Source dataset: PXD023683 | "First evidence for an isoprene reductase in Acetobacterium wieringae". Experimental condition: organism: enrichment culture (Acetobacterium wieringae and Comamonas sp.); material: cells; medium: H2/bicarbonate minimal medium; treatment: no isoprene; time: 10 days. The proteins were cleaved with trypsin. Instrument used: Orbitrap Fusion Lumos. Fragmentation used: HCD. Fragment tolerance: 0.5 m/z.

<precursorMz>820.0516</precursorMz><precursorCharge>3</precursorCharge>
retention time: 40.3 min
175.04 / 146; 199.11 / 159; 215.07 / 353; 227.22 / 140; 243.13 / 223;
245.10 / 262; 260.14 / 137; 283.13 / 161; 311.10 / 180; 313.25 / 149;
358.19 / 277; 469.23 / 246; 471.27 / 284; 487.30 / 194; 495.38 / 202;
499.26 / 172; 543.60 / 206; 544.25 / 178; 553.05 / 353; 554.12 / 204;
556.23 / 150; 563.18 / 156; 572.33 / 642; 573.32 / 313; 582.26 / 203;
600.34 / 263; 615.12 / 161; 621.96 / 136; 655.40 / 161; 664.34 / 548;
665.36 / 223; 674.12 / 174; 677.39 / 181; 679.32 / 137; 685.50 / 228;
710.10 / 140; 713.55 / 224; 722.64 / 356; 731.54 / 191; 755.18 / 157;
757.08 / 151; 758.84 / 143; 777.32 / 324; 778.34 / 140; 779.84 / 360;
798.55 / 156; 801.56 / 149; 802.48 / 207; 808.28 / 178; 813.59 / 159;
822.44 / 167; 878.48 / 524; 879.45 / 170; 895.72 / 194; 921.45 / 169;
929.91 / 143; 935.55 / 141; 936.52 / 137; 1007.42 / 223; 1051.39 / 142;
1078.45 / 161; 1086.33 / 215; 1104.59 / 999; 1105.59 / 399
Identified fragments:
ion	m/z
y1	175.04
y4	563.18
y5	664.34
y6	777.32
y7	878.48
y8	1007.42
y9	1104.59
y9^2+	553.05
y15^2+	929.91
b2	243.13
b3	358.19
b4	487.30
b5	600.34
b6	713.55
b4-H2O	469.23
a2	215.07
a5	572.33
y5 13C	665.36
y6 13C	778.34
y7 13C	879.45
y9 13C	1105.59
Putative peptide: ELDELIFYSDEPETITQMER [high, 99%]
Calculated mass: 2457.1257 Da
Share of listed intensity explained: 46%
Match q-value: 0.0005
Order not fixed by the main ion series: E1-L2, F7-E11, Q17-E19